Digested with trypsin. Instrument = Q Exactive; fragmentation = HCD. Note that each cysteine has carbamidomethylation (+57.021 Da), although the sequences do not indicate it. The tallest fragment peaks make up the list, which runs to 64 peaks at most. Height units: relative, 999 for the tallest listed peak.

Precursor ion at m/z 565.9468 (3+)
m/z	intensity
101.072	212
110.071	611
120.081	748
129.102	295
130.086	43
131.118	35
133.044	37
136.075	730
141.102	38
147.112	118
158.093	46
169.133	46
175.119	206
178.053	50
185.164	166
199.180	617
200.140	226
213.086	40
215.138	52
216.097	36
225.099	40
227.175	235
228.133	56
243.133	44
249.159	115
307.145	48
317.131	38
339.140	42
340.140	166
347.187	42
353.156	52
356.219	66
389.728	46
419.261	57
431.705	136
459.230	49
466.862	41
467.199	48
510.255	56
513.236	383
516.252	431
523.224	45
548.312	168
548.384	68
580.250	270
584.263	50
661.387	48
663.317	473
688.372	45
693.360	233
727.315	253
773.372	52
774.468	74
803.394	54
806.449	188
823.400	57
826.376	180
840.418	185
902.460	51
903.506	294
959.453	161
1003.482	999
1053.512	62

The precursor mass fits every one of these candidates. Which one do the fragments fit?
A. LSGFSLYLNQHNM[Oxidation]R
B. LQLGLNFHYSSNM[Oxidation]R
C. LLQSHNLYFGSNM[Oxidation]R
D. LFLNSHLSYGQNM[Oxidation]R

C, LLQSHNLYFGSNM[Oxidation]R. Matched b and y ions by option: 1 for A, 2 for B, 8 for C and 1 for D.

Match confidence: high, 99%
Explained peaks: 175.119 = y1+, 523.224 = y4+, 580.250 = y5+, 727.315 = y6+, 227.175 = b2+, 693.360 = b6+, 347.187 = b6++, 806.449 = b7+, 158.093 = y1-NH3+, 459.230 = y4-CH4SO+, 516.252 = y5-CH4SO+, 663.317 = y6-CH4SO+, 1053.512 = y9-CH4SO+, 199.180 = a2+, 200.140 = NL-CO internal, 216.097 = QS internal, 225.099 = SH internal, 228.133 = NL internal, 339.140 = SHN internal, 353.156 = QSH internal, 467.199 = QSHN internal, 101.072 = Imm-Q, 110.071 = Imm-H, 120.081 = Imm-F, 136.075 = Imm-Y